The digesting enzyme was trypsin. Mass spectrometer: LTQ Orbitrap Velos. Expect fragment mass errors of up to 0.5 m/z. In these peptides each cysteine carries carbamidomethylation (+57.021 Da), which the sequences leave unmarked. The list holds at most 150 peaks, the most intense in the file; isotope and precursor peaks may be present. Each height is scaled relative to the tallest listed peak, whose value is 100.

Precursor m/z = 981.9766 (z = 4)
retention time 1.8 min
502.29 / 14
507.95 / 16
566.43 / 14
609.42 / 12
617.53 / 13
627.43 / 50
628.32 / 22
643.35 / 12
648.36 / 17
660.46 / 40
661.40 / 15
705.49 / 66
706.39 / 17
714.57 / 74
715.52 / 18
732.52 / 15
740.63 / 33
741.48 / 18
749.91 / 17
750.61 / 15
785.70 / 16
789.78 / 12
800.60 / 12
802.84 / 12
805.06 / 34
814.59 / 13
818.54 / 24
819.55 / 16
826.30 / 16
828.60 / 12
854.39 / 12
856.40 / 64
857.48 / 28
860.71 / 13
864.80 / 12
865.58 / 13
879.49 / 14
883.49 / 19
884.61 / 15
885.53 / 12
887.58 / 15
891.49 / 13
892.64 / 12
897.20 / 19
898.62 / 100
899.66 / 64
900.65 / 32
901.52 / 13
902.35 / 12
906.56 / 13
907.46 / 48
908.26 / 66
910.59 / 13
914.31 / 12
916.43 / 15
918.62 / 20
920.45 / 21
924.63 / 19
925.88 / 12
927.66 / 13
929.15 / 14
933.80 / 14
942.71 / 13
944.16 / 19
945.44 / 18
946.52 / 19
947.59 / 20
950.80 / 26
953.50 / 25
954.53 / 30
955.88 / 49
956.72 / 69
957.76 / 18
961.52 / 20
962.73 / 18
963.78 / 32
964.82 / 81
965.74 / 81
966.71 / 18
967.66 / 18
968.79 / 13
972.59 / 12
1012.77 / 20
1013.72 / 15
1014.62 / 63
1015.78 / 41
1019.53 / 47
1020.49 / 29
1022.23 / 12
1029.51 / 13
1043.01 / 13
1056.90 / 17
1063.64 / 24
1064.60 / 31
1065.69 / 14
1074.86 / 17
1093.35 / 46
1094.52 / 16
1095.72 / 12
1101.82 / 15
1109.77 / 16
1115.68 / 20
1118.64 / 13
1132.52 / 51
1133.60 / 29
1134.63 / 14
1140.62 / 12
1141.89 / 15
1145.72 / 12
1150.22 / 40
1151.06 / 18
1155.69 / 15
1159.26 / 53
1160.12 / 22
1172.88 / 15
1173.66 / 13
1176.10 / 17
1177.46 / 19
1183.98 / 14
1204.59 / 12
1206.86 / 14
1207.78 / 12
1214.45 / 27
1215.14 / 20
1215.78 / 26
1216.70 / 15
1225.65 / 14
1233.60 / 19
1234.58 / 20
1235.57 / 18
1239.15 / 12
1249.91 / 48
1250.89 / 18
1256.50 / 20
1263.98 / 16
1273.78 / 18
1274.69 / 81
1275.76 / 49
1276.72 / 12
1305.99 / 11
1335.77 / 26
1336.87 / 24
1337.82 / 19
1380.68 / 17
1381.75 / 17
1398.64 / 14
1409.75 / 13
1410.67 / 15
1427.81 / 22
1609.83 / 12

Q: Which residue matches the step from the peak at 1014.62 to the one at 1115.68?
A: The step is 101.06; threonine (T) has residue mass 101.05 and matches it.

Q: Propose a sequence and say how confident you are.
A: QIVGDM(+15.99)PVYLTFDIDCLDPAFAPGTGTPVIGGLTSDR, almost certain

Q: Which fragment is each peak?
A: y6 = 648.36; b6 = 660.46; b6 13C = 661.40; y7 = 705.49; y7 13C = 706.39; y15++ = 714.57; y8 = 818.54; y8 13C = 819.55; b8 = 856.40; b8 13C = 857.48; y19++ = 907.46; y20++ = 964.82; y10 = 1014.62; y10 13C = 1015.78; b9 = 1019.53; b9 13C = 1020.49; y22++ = 1101.82; y11 = 1115.68; b10 = 1132.52; b10 13C = 1133.60; b20++ = 1140.62; y23++ = 1159.26; y24++ or b11-H2O = 1215.78; b11 = 1233.60; b22++ = 1249.91; y13 = 1273.78; b12 = 1380.68; b12 13C = 1381.75; y15 = 1427.81

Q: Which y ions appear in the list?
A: y6, y7, y8, y10, y11, y13, y15, y19, y20, y22 and y23.

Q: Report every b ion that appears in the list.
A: b6, b8, b9, b10, b11, b12, b20 and b22.

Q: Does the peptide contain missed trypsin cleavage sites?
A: None.